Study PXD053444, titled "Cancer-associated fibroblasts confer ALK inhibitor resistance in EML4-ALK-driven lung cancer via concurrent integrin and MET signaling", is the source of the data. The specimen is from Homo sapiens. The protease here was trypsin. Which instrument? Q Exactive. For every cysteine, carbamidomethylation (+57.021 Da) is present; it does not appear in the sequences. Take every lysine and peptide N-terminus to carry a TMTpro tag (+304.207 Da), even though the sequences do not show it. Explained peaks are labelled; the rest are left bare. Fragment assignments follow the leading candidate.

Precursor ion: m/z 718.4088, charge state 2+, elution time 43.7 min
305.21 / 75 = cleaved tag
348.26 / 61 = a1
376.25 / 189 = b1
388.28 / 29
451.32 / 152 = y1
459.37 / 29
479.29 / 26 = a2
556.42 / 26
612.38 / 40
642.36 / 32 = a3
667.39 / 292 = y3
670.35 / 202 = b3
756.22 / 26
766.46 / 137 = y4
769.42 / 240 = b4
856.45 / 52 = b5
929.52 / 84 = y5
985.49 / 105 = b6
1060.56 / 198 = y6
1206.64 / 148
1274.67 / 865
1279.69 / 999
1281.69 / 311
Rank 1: AMYVSEK (0.99)
Modifications: only the fixed ones; Chemical formula: C52[13C]14H108N10[15N]4O18S; Precursor mass error: -0.5 ppm; Explained intensity: 43%; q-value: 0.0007; Source protein: Mitochondrial 10-formyltetrahydrofolate dehydrogenase (ALDH1L2, Q3SY69); Residues: 867-873; Protein's organism: Homo sapiens; Order not fixed by the main ion series: none